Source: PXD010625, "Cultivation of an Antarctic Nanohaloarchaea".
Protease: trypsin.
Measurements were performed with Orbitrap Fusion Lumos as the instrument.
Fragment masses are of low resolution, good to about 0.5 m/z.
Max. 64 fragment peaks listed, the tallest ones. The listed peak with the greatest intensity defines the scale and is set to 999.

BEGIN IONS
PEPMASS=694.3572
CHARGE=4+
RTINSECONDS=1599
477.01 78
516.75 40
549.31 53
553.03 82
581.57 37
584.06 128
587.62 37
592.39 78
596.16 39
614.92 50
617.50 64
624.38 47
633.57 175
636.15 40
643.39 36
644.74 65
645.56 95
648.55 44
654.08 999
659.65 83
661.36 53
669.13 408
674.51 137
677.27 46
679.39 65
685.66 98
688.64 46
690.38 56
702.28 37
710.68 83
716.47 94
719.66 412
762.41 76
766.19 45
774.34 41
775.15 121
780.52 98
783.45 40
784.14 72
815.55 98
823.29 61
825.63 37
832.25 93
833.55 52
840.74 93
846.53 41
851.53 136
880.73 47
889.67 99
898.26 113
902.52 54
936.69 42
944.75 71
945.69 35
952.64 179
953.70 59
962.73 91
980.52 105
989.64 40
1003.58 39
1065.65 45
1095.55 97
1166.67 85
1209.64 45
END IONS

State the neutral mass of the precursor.
It is 2773.400 Da, since (m/z − 1.00728) × 4 gives that value.

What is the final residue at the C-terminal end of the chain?
Lysine, symbol K.

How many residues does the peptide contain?
A total of 25 residues.

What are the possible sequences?
KSQTFSTAEDNQTAVTIHVVQGERK
Est. probability: 99%

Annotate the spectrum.
ion	m/z
b18³⁺	654.08
y13²⁺	719.66
y12²⁺	669.13
y8	952.64
y11²⁺	633.57
b8	851.53
y10²⁺	584.06
y16²⁺	898.26
b9 or b18²⁺	980.52
b7	780.52
y7	815.55
b10	1095.55
y6	716.47
y15²⁺	840.74
y17²⁺	962.73
y10	1166.67
b5	592.39
b7-H2O	762.41
b6	679.39
y5	617.50
y8 iso1	953.70
b6-H2O	661.36
b8-H2O	833.55
y9	1065.65
b11	1209.64

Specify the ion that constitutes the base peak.
The signal at m/z 654.08 is annotated b18³⁺: the first 18 residues (KSQTFSTAEDNQTAVTIH), charge 3+.

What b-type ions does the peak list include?
b5, b6, b7, b8, b10, b11 and b18.

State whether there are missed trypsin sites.
Uncut after K1 and R24; total 2.

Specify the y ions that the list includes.
y5, y6, y7, y8, y9, y10, y11, y12, y13, y15, y16 and y17.